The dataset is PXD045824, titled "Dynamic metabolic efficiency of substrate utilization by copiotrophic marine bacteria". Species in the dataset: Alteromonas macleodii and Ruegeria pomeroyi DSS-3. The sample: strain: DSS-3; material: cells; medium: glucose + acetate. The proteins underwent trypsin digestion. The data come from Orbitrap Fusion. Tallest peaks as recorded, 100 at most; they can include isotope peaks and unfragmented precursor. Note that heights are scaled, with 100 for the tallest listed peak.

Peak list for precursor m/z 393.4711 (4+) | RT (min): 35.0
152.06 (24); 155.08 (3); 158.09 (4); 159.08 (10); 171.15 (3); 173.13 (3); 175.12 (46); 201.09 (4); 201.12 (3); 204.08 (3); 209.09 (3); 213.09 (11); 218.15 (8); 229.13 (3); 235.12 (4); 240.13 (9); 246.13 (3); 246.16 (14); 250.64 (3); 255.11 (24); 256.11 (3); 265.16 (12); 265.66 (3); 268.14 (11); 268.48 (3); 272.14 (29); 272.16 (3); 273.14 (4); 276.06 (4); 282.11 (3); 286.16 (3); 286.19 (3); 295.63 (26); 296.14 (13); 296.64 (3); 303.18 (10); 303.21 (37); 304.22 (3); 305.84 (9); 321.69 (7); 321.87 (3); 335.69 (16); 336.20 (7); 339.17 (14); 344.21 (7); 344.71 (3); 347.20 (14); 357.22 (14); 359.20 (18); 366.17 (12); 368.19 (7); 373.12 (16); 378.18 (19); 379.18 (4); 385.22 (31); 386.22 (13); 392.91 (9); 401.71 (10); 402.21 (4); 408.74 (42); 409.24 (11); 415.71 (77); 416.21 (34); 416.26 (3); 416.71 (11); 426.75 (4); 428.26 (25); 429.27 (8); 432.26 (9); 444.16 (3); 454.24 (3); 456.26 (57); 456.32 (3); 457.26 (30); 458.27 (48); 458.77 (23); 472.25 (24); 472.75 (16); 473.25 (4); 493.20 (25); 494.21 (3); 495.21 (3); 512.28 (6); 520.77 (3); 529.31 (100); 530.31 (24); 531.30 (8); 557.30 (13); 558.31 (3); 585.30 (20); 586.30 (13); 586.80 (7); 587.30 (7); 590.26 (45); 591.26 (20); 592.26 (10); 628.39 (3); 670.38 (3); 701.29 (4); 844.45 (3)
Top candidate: HKPHAVC[+57.0215]IVPEKR
Certainty: 99%
Modifications: carbamidomethylation on C7; Precursor error: -0.6 ppm; Matched intensity: 33%; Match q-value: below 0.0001; Protein: Pyridoxine 5'-phosphate synthase (pdxJ, Q3V7J3); Position in protein: 88-100; Observed mass: 1569.855 Da; Order not fixed by the main ion series: H1-H4
Peak labels: y1-NH3 (158.09), y1 (175.12), b4 2+ (250.64), y4 2+ (265.16), y4 2+ isotope (265.66), b5 2+ (286.16), y2-NH3 (286.19), y2 (303.21), y2 isotope (304.22), b6 2+ (335.69), b6 2+ isotope (336.20), b7 2+ (415.71), b7 2+ isotope (416.21), b7 2+ 2nd isotope (416.71), y3 (432.26), b8 2+ (472.25), b8 2+ isotope (472.75), b8 2+ 2nd isotope (473.25), y4-NH3 (512.28), y4 (529.31), y4 isotope (530.31), b6 (670.38)
Likely co-fragmented peptide: DRLAEPDC[+57.0215]AK [z=3] - y2 (218.15), b2 (272.14), y3 (378.18), b3 (385.22), b4 (456.26), b5 (585.30), y5 (590.26)